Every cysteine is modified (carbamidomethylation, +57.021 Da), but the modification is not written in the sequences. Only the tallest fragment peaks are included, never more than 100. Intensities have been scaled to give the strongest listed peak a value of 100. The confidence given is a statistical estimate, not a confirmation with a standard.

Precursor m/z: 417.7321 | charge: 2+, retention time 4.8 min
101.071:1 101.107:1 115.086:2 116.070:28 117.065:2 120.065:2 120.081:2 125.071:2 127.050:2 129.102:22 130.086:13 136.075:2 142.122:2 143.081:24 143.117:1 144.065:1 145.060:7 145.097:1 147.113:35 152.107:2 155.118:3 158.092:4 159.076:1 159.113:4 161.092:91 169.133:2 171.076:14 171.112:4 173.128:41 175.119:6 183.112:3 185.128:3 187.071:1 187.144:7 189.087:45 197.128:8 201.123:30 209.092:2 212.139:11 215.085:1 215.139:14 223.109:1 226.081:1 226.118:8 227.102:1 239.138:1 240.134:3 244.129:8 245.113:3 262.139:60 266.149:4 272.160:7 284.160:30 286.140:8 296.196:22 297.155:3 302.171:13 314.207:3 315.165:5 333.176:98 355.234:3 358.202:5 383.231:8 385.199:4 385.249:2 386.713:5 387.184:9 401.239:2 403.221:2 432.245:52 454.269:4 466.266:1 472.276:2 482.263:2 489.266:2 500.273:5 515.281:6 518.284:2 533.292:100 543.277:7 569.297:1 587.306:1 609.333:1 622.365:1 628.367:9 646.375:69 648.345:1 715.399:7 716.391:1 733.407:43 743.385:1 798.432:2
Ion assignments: 101.107 -> Imm-K | 129.102 -> y1-H2O+ | 130.086 -> y1-NH3+ | 143.117 -> int(VA-CO) | 147.113 -> y1+ | 159.076 -> int(AD-CO) | 161.092 -> a2+ | 171.076 -> b2-H2O+ | 171.112 -> int(VA) | 173.128 -> int(SL-CO) | 183.112 -> int(SL-H2O) | 187.071 -> int(AD) | 187.144 -> int(LT-CO) | 189.087 -> b2+ | 197.128 -> int(LT-H2O) | 201.123 -> int(SL) | 215.139 -> int(LT) | 244.129 -> y2-H2O+ | 245.113 -> y2-NH3+ | 262.139 -> y2+ | 272.160 -> int(TVA) | 284.160 -> b3-H2O+ | 286.140 -> int(VAD) | 296.196 -> int(LTV-H2O) | 302.171 -> b3+ | 314.207 -> int(LTV) | 315.165 -> y3-H2O+ | 333.176 -> y3+ | 358.202 -> y7-H2O++ | 387.184 -> int(TVAD) | 401.239 -> int(SLTV) | 403.221 -> b4+ | 432.245 -> y4+ | 515.281 -> y5-H2O+ | 533.292 -> y5+ | 628.367 -> y6-H2O+ | 646.375 -> y6+ | 715.399 -> y7-H2O+ | 733.407 -> y7+
Match: TSLTVADK
Estimated confidence: 99%
Modifications: none
Formula: C35H63N9O14
Mass error: +0.2 ppm
Backbone bonds with an ion: 7 of 7
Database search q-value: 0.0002
Order not fixed by the main ion series: none

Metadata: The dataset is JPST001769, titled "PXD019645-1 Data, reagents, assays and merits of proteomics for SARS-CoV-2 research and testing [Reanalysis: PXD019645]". The protein sample was treated with trypsin for digestion. Instrument used: Orbitrap Fusion Lumos.